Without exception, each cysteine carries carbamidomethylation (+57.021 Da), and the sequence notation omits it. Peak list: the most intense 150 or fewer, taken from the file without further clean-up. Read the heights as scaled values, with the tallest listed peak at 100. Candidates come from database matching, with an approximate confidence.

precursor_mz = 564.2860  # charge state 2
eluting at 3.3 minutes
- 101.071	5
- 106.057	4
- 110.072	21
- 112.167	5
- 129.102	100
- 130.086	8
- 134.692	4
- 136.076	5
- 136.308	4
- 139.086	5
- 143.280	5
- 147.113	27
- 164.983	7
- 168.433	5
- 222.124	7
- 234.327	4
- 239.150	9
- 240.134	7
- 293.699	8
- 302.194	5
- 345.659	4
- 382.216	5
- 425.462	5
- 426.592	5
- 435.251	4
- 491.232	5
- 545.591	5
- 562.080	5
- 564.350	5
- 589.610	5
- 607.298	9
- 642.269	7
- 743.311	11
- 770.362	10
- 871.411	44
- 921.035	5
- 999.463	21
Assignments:
| m/z | ion |
|---|---|
| 147.113 | y1 +K |
| 607.298 | y5 |
| 770.362 | y6 +Y |
| 871.411 | y7 +T |
| 999.463 | y8 +Q |
| 491.232 | b8++ |
| 129.102 | y1-H2O |
| 130.086 | y1-NH3 |
| 239.150 | b2-H2O |
| 240.134 | b2-NH3 |
| 101.071 | imm(Q) |
| 136.076 | imm(Y) |
Assignment: KQTYGSCRK [99%]
Calculated monoisotopic mass: 1126.5553 Da
Cleavages seen: 5 of 8
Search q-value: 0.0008
Residues whose order the peaks leave open: G5-R8

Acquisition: This sample is of Mus musculus origin. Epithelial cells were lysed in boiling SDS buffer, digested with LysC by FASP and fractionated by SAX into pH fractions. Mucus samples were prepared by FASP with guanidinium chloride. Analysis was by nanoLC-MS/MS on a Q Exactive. The sample: fraction: SAX fraction pH 11. Fragmentation by HCD.